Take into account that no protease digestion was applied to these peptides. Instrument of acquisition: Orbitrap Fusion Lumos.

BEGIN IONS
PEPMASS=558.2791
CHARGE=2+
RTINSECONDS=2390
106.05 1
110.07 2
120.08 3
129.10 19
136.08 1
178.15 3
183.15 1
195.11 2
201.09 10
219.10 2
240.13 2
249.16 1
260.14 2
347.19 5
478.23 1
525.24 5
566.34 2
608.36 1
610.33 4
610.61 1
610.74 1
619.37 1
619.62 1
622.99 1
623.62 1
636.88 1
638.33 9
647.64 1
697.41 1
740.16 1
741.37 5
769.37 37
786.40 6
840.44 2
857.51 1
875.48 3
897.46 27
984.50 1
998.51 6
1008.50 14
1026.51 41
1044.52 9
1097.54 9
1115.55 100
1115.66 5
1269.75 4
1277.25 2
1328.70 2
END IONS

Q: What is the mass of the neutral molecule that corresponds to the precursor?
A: By the relation M = (m/z − 1.00728) × 2, M is 1114.544 Da.

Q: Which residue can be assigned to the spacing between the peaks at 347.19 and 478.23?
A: Observed 131.04, residue mass 131.04, matched to methionine (M).

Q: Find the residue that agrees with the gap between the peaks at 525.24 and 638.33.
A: The peaks are 113.09 apart, matching leucine or isoleucine (L/I) with residue mass 113.08.

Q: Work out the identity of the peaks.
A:
219.10: y2
347.19: y3
478.23: y4
875.48: y7
525.24: b4
638.33: b5
769.37: b6
897.46: b7
1026.51: b8
201.09: y2-H2O
1008.50: b8-H2O
610.33: a5
741.37: a6
998.51: a8
1115.55: precursor
260.14: int. MK

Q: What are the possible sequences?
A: (pyro)-QEQRIMKEA - 0.99

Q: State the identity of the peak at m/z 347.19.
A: m/z: 347.19 | Ion: y3 | Description: the last 3 residues (KEA), charge 1+